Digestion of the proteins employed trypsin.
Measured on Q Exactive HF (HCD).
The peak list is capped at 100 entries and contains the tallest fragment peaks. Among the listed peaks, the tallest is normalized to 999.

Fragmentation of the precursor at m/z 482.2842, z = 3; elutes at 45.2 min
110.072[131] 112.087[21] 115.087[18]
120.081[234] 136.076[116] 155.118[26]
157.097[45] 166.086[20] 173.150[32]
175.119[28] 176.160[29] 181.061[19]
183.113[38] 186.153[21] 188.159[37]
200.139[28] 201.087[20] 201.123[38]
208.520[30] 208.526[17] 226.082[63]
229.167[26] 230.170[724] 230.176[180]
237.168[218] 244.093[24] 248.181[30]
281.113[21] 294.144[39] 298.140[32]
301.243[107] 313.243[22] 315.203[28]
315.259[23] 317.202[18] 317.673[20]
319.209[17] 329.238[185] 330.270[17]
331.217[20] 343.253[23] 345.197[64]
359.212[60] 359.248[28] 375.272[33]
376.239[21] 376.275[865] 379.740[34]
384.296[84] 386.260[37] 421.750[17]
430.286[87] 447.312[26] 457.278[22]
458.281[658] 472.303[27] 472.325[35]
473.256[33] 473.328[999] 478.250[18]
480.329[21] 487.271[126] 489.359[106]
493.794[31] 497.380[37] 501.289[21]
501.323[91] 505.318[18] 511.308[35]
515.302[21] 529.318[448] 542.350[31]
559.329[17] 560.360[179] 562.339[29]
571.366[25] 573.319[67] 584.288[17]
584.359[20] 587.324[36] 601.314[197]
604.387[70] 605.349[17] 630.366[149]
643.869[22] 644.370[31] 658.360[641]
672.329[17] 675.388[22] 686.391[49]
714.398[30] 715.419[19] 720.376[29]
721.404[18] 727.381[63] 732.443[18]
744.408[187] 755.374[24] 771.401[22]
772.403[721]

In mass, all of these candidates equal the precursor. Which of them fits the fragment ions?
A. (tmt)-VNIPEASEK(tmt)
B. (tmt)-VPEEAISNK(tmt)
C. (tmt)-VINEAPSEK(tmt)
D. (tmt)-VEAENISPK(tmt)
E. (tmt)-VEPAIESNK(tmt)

The answer is D, (tmt)-VEAENISPK(tmt). Count the b and y ions that match: 3 for A, 2 for B, 3 for C, 9 for D and 3 for E.

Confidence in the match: almost certain
Fragment ions:
y2 473.328
y1 376.275
intact tag 230.170
b5 772.403
b2 458.281
b4 658.360
b3 529.318
y2++ 237.168
a5 744.408
b1 329.238
y3 560.360
a4 630.366
a1 301.243
a3 501.323
a2 430.286
internal-EN-H2O 226.082
internal-IS 201.123
internal-IS-H2O 183.113
b3-H2O 511.308
y3-H2O 542.350
y1-NH3 359.248
internal-EN 244.093
b5-NH3 755.374
internal-EA 201.087